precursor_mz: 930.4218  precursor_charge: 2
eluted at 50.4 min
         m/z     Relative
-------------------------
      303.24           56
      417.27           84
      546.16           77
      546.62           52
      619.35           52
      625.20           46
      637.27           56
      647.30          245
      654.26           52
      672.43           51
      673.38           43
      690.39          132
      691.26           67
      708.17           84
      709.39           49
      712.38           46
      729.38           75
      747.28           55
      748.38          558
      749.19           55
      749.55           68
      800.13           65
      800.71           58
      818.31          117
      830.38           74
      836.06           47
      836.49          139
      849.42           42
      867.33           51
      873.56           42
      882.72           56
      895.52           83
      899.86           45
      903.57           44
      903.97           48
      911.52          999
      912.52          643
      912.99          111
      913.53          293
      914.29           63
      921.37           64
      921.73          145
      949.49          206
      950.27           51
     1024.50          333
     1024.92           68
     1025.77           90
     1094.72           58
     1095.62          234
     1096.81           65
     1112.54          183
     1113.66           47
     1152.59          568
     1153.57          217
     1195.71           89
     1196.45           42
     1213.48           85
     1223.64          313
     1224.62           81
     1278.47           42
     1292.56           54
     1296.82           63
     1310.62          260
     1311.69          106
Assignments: 911.52 -> y8, 912.52 -> y8+i, 1152.59 -> y11, 748.38 -> y7, 1024.50 -> y9, 1223.64 -> y12, 1310.62 -> y13, 647.30 -> y6, 1095.62 -> y10, 1153.57 -> y11+i, 949.49 -> b10, 1112.54 -> b11, 921.73 -> prec-H2O²⁺, 836.49 -> b9, 690.39 -> b7-H2O, 818.31 -> b9-H2O, 1311.69 -> y13+i, 1213.48 -> b12, 708.17 -> b7, 417.27 -> y4, 1224.62 -> y12+i, 546.16 -> y5, 830.38 -> y16²⁺, 1096.81 -> y10+i, 303.24 -> y3, 637.27 -> b6, 749.19 -> y7+i, 747.28 -> b8-H2O, 1292.56 -> y13-H2O, 619.35 -> b6-H2O, 1113.66 -> b11+i
Candidate: AEM[+15.9949]TTSAGAIYTTENAGR
Conf.: 99%
Lower-ranked matches: -
Theoretical neutral mass: 1858.8367 Da; Matched intensity: 75%; Backbone bonds with an ion: 12 of 17; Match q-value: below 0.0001; Measured neutral mass: 1858.829 Da; Order not fixed by the main ion series: A1-E2, M3-T5, A16-R18

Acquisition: Derived from Prymnesium parvum. Sample details: strain: 12B1; material: lyophilized cell pellet; extract: tryptic peptides (urea/SDS lysate). Proteins were proteolysed with trypsin. Acquisition details: instrument Orbitrap Fusion, fragmentation CID. Fragment m/z values are accurate only to about 0.5.